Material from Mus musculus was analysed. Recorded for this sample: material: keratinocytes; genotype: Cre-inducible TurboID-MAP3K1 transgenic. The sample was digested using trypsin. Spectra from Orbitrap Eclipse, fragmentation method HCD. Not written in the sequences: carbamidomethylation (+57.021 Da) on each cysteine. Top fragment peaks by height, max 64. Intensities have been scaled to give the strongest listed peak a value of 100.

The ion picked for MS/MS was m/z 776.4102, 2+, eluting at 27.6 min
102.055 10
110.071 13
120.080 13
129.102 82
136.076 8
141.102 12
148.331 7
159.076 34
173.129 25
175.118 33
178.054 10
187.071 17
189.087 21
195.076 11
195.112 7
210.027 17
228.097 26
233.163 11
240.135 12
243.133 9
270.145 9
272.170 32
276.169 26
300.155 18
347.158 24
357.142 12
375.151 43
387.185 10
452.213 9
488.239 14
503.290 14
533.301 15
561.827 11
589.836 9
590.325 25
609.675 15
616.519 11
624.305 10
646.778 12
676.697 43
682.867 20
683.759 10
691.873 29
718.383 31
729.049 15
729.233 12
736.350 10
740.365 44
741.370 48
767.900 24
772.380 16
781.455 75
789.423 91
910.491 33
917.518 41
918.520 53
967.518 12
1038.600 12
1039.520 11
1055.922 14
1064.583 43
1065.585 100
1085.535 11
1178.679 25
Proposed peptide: STGEIFKAQSAGVTR
Match probability: 0.99
Also possible: none close
Elemental formula: C66H110N20O23 | Precursor error: +0.4 ppm | Cleavages seen: 10 of 14 | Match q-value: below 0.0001
Fragment assignments:
* 102.06 = imm. E
* 120.08 = imm. F
* 175.12 = y1
* 189.09 = b2
* 228.10 = b3-H2O
* 276.17 = y2
* 300.16 = int. GEI
* 347.16 = a4
* 357.14 = b4-H2O
* 375.15 = b4
* 488.24 = b5
* 503.29 = y5
* 590.33 = y6
* 718.38 = y7
* 767.90 = p-NH3²⁺
* 789.42 = y8
* 917.52 = y9
* 1064.58 = y10